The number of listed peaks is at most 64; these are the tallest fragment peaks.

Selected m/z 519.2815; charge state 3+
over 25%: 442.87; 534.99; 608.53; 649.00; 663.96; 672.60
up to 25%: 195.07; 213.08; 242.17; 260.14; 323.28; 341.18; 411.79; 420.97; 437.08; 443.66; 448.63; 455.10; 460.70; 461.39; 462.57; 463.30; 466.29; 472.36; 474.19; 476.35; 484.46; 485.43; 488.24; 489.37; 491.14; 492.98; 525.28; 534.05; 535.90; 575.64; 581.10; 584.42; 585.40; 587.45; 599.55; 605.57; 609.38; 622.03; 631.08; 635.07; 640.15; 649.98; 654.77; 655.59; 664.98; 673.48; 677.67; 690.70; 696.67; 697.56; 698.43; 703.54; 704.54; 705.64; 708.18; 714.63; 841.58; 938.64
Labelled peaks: 213.08 -> b2, 260.14 -> y2, 341.18 -> b3, 420.97 -> y6²⁺, 472.36 -> y11³⁺, 476.35 -> y7-H2O²⁺, 485.43 -> y7²⁺, 488.24 -> b4, 489.37 -> b4 iso1, 534.99 -> y8²⁺, 587.45 -> b5, 599.55 -> y9-H2O²⁺, 608.53 -> y9²⁺, 640.15 -> b10-H2O²⁺ or b10-NH3²⁺, 649.00 -> b10²⁺, 672.60 -> y10²⁺, 703.54 -> y5, 708.18 -> y11²⁺
Top hit: [Formyl]-LAQFVEHWKELK, probable
PTMs: formylation on the N-terminus
Chemical formula: C74H110N18O19
Monoisotopic mass: 1554.8195 Da
Error: +2.1 ppm
Matched intensity: 55%
Bonds covered: 8 of 11

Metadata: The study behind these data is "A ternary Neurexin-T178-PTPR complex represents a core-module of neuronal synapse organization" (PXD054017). The study covers Mus musculus and Rattus norvegicus. Experimental condition: material: brain membrane fraction; treatment: affinity purification with anti-RTN4R; method: Orbitrap Elite, CID top10. Protease for the digest: trypsin. Expect fragment mass errors of up to 0.5 m/z.